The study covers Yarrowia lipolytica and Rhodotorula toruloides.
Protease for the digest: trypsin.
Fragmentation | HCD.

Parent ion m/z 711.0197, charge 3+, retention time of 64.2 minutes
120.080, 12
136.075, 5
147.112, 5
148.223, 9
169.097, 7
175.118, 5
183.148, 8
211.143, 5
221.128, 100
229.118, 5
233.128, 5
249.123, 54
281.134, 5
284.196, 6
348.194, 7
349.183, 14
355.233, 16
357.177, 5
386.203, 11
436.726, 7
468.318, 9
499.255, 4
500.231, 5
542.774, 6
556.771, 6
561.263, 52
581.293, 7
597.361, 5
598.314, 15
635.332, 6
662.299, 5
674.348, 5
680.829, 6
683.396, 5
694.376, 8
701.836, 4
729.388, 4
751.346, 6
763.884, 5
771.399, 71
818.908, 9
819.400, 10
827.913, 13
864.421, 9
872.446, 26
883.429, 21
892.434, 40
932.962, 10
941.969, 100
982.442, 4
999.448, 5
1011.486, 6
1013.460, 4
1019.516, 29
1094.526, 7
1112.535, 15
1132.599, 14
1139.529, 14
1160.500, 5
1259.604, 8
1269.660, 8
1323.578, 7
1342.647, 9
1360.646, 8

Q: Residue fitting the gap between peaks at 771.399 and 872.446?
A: Gap of 101.047 observed, consistent with residue mass 101.048 for threonine (T).

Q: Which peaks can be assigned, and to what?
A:
m/z 175.118: y1
m/z 349.183: y3
m/z 561.263: y5
m/z 281.134: y5++
m/z 674.348: y6
m/z 771.399: y7
m/z 386.203: y7++
m/z 872.446: y8
m/z 436.726: y8++
m/z 1019.516: y9
m/z 1132.599: y10
m/z 1269.660: y11
m/z 635.332: y11++
m/z 763.884: y13++
m/z 827.913: y14++
m/z 892.434: y15++
m/z 941.969: y16++
m/z 249.123: b2
m/z 348.194: b3
m/z 999.448: b8
m/z 500.231: b8++
m/z 1112.535: b9
m/z 556.771: b9++
m/z 1259.604: b10
m/z 1360.646: b11
m/z 680.829: b11++
m/z 818.908: y14-H2O++
m/z 819.400: y14-NH3++
m/z 932.962: y16-H2O++
m/z 1094.526: b9-H2O
m/z 1342.647: b11-H2O
m/z 883.429: b15-NH3++
m/z 221.128: a2
m/z 183.148: internal-PL-CO
m/z 211.143: internal-PL
m/z 229.118: internal-VE
m/z 357.177: internal-VEQ
m/z 120.080: immonium F

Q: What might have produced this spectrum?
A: TFVEQEQHLFTPLPDSSR (99%)

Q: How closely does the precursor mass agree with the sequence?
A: The m/z calculates to 711.0200, so the error is -0.4 ppm.

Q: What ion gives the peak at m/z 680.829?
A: What appears at m/z 680.829 is b11++, namely the first 11 residues (TFVEQEQHLFT), charge 2+.